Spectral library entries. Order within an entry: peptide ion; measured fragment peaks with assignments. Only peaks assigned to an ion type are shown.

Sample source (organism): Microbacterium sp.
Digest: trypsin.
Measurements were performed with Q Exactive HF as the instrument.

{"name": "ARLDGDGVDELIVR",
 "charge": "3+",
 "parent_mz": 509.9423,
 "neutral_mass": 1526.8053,
 "moz": [112.087, 158.092, 173.056, 175.120, 185.165, 213.160, 217.082, 245.077, 257.161, 274.188, 387.271, 456.257, 500.355, 513.280, 628.306, 629.400, 685.327, 744.424, 756.403, 784.390, 899.422, 1028.468],
 "y": [5, 8, 5, 70, 20, 4, 15, 22, 6, 35, 47, 15, 50, 7, 30, 24, 100, 81, 18, 15, 17, 13],
 "ann": ["imm R-NH3", "y1-NH3", "int(DG)", "y1", "int(IV-CO)", "int(IV)", "int(DE-CO)", "int(DE)", "y2-NH3", "y2", "y3", "b4", "y4", "b5", "b6", "y5", "b7", "y6", "a8", "b8", "b9", "b10"]}
Assignment confidence: near certain